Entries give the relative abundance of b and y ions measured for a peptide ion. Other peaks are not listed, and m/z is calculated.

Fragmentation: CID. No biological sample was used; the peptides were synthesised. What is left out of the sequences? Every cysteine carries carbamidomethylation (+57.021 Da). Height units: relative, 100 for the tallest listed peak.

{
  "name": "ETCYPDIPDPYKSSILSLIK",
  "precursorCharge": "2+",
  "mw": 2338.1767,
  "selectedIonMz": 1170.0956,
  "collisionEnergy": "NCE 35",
  "msms": [[373.2809,9,"y3"],[391.1282,3,"b3"],[460.3130,4,"y4"],[554.1915,5,"b4"],[573.3970,4,"y5"],[624.8817,4,"y11^2"],[651.2443,1,"b5"],[686.4811,2,"y6"],[730.9216,10,"y13^2"],[766.2712,5,"b6"],[773.5131,3,"y7"],[787.4636,35,"y14^2"],[844.9771,2,"y15^2"],[860.5452,9,"y8"],[879.3553,21,"b7"],[883.9008,2,"b15^2"],[893.5035,47,"y16^2"],[940.4427,2,"b16^2"],[975.0352,21,"y17^2"],[976.4081,5,"b8"],[983.9588,3,"b17^2"],[988.6401,6,"y9"],[1040.5009,6,"b18^2"],[1055.0504,11,"y18^2"],[1091.4351,7,"b9"],[1097.0428,6,"b19^2"],[1105.5743,11,"y19^2"],[1151.7035,5,"y10"],[1248.7562,82,"y11"],[1351.5511,1,"b11"],[1363.7832,3,"y12"],[1460.8359,100,"y13"],[1573.9199,28,"y14"],[1653.7101,1,"b14"],[1688.9469,4,"y15"],[1766.7942,3,"b15"],[1785.9996,20,"y16"],[1879.8783,2,"b16"],[1949.0630,1,"y17"]]
}

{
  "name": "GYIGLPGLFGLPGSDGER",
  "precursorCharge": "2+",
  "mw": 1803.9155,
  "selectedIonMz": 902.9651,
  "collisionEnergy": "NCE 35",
  "msms": [[361.1830,2,"y3"],[391.1976,6,"b4"],[476.2100,13,"y4"],[504.2816,14,"b5"],[601.3344,1,"b6"],[651.3279,37,"y13^2"],[658.3559,1,"b7"],[707.8699,4,"y14^2"],[717.3162,55,"y7"],[736.3806,5,"y15^2"],[771.4399,10,"b8"],[792.9227,7,"y16^2"],[830.4003,5,"y8"],[887.4218,19,"y9"],[918.5084,7,"b9"],[975.5298,5,"b10"],[1034.4901,21,"y10"],[1088.6139,36,"b11"],[1147.5742,2,"y11"],[1204.5957,3,"y12"],[1301.6484,100,"y13"],[1414.7325,1,"y14"],[1444.7471,2,"b15"],[1471.7540,4,"y15"]]
}

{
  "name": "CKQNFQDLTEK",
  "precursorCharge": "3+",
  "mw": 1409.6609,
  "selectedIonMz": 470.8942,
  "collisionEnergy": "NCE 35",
  "msms": [[147.1128,2,"y1"],[266.1208,3,"b4^2"],[276.1554,6,"y2"],[289.1329,2,"b2"],[303.1607,3,"y5^2"],[339.6550,29,"b5^2"],[367.1900,9,"y6^2"],[377.2031,20,"y3"],[403.6843,45,"b6^2"],[417.1915,5,"b3"],[440.7242,28,"y7^2"],[461.1978,30,"b7^2"],[490.2871,20,"y4"],[497.7456,3,"y8^2"],[517.7398,4,"b8^2"],[531.2344,19,"b4"],[561.7749,5,"y9^2"],[568.2637,3,"b9^2"],[605.3141,100,"y5"],[625.8224,3,"y10^2"],[632.7850,4,"b10^2"],[678.3028,9,"b5"],[733.3727,65,"y6"],[880.4411,2,"y7"]]
}

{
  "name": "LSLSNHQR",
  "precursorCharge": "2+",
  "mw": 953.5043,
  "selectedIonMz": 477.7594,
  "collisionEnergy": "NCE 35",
  "msms": [[175.1190,12,"y1"],[201.1234,14,"b2"],[277.6433,4,"y4^2"],[303.1775,18,"y2"],[314.2074,2,"b3"],[321.1593,17,"y5^2"],[377.7014,100,"y6^2"],[401.2395,7,"b4"],[421.2174,88,"y7^2"],[440.2365,39,"y3"],[515.2824,5,"b5"],[554.2794,25,"y4"],[641.3114,62,"y5"],[652.3413,16,"b6"],[754.3954,24,"y6"],[780.3999,10,"b7"],[841.4275,6,"y7"]]
}

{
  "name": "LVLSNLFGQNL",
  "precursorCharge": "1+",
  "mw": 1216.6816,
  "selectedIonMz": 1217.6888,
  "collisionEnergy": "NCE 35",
  "msms": [[413.2758,1,"b4"],[431.2249,3,"y4"],[527.3188,4,"b5"],[578.2933,21,"y5"],[640.4028,17,"b6"],[691.3774,12,"y6"],[787.4713,41,"b7"],[805.4203,12,"y7"],[844.4927,13,"b8"],[892.4523,22,"y8"],[972.5513,83,"b9"],[1005.5364,53,"y9"],[1086.5942,100,"b10"],[1104.6047,15,"y10"]]
}

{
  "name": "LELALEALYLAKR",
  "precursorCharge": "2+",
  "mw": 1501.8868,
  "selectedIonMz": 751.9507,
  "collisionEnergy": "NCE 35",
  "msms": [[243.1339,14,"b2"],[303.2139,5,"y2"],[356.2180,14,"b3"],[374.2510,13,"y3"],[382.2449,4,"y6^2"],[417.7634,2,"y7^2"],[427.2551,19,"b4"],[482.2847,6,"y8^2"],[487.3351,24,"y4"],[538.8268,14,"y9^2"],[540.3392,7,"b5"],[574.3453,28,"y10^2"],[630.8873,100,"y11^2"],[650.3984,62,"y5"],[669.3818,7,"b6"],[695.4086,15,"y12^2"],[740.4189,10,"b7"],[763.4825,42,"y6"],[834.5196,82,"y7"],[853.5029,9,"b8"],[963.5622,100,"y8"],[1016.5663,10,"b9"],[1076.6462,62,"y9"],[1129.6504,6,"b10"],[1147.6833,28,"y10"],[1200.6875,4,"b11"],[1260.7675,15,"y11"],[1328.7825,3,"b12"]]
}

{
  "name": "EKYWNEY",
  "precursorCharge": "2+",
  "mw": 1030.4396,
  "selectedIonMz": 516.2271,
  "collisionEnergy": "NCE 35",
  "msms": [[182.0812,98,"y1"],[258.1448,3,"b2"],[311.1237,16,"y2"],[421.2082,3,"b3"],[425.1667,94,"y3"],[607.2875,19,"b4"],[611.2460,19,"y4"],[721.3304,6,"b5"],[774.3093,100,"y5"],[850.3730,36,"b6"]]
}

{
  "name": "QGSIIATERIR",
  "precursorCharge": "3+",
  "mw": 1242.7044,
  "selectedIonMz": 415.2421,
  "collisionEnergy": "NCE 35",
  "msms": [[175.1190,3,"y1"],[222.6557,3,"y3^2"],[287.1770,2,"y4^2"],[288.2030,2,"y2"],[337.7008,13,"y5^2"],[373.2194,100,"y6^2"],[386.2034,2,"b4"],[429.7614,95,"y7^2"],[486.3035,9,"y8^2"],[529.8195,15,"y9^2"],[535.3036,1,"b10^2"],[558.3302,9,"y10^2"],[573.3467,2,"y4"]]
}

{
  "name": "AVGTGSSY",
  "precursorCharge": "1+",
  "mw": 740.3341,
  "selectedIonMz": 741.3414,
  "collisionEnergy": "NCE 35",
  "msms": [[269.1132,4,"y2"],[329.1819,6,"b4"],[356.1452,5,"y3"],[386.2034,8,"b5"],[413.1667,4,"y4"],[473.2354,14,"b6"],[514.2144,24,"y5"],[560.2675,23,"b7"],[571.2358,100,"y6"],[670.3043,3,"y7"]]
}

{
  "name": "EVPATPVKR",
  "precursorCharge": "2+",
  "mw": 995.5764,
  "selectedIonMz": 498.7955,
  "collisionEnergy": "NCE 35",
  "msms": [[175.1190,1,"y1"],[229.1183,2,"b2"],[384.7400,100,"y7^2"],[434.2742,5,"y8^2"],[600.3828,2,"y5"],[671.4199,1,"y6"],[768.4727,11,"y7"]]
}